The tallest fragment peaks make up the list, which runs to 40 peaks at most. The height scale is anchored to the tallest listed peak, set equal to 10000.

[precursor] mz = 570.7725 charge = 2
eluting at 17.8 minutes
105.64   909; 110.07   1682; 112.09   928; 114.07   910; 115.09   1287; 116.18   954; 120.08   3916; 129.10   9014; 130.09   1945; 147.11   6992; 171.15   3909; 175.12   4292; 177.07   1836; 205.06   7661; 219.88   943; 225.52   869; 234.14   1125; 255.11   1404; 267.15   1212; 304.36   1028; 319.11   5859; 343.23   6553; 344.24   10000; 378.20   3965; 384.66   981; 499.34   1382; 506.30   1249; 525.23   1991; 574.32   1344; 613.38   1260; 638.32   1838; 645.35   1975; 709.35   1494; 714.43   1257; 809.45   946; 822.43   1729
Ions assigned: 147.11: y1 +K, 234.14: y2 +S, 378.20: y4 +GS, 525.23: y5 +M(ox), 638.32: y6 +I, 709.35: y7 +A, 822.43: y8 +L, 205.06: b2 +M(ox)G, 319.11: b3 +N, 129.10: y1-H2O, 130.09: y1-NH3, 574.32: y6-CH4SO, 255.11: b3-CH4SO, 177.07: a2
Best hit: M(ox)GNLAIM(ox)GSSK
ID confidence: very high, 99%
Bond coverage: 8 of 10 | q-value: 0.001 | Neutral mass: 1139.530 Da | Stretches of unproven order: M1-G2, G8-S9

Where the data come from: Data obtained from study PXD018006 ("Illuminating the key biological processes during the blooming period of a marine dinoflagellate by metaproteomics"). Species of origin: Prorocentrum donghaiense. Recorded for this sample: material: cells (field phytoplankton); setting: coastal sea, dinoflagellate bloom area; extract: tryptic peptides, high-pH reversed-phase fraction. Proteins were digested with trypsin. Acquisition details: instrument Q Exactive HF, fragmentation HCD.